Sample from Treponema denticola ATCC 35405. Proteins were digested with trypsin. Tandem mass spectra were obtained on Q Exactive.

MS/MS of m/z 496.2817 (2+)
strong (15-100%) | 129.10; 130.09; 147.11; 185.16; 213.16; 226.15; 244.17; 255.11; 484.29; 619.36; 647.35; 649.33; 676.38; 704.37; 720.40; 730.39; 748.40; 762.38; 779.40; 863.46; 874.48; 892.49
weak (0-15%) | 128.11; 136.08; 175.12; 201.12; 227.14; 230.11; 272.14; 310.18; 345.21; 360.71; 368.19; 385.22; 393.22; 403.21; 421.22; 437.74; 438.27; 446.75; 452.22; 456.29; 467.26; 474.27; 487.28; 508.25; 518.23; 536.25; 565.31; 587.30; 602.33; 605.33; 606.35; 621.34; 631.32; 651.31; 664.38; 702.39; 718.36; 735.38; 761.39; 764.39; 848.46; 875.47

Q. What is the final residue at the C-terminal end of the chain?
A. Lysine, symbol K.

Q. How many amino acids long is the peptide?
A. 8 residues in total.

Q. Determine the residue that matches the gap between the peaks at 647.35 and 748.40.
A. The residue matching the gap of 101.05 is threonine (T), residue mass 101.05.

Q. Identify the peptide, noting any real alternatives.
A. VLDRYTPK
Probability correct: 0.99

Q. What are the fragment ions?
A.
mz,ion
147.11,y1
244.17,y2
345.21,y3
664.38,y5
779.40,y6
892.49,y7
446.75,y7++
213.16,b2
484.29,b4
647.35,b5
748.40,b6
129.10,y1-H2O
130.09,y1-NH3
226.15,y2-H2O
227.14,y2-NH3
761.39,y6-H2O
762.38,y6-NH3
874.48,y7-H2O
875.47,y7-NH3
437.74,y7-H2O++
467.26,b4-NH3
730.39,b6-H2O
185.16,a2
456.29,a4
619.36,a5
720.40,a6
487.28,prec-H2O++
272.14,internal-DR
385.22,internal-LDR
403.21,internal-RYT-H2O
421.22,internal-RYT
536.25,internal-DRYT
136.08,imm Y

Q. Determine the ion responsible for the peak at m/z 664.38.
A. The ion observed at m/z 664.38 is y5. It represents the last 5 residues (RYTPK), charge 1+.

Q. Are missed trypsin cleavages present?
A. Yes, 1: after R4.

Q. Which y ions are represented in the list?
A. y1, y2, y3, y5, y6 and y7.

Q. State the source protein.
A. Cytoplasmic filament protein A (cfpA, Q73PF7), residues 113 to 120.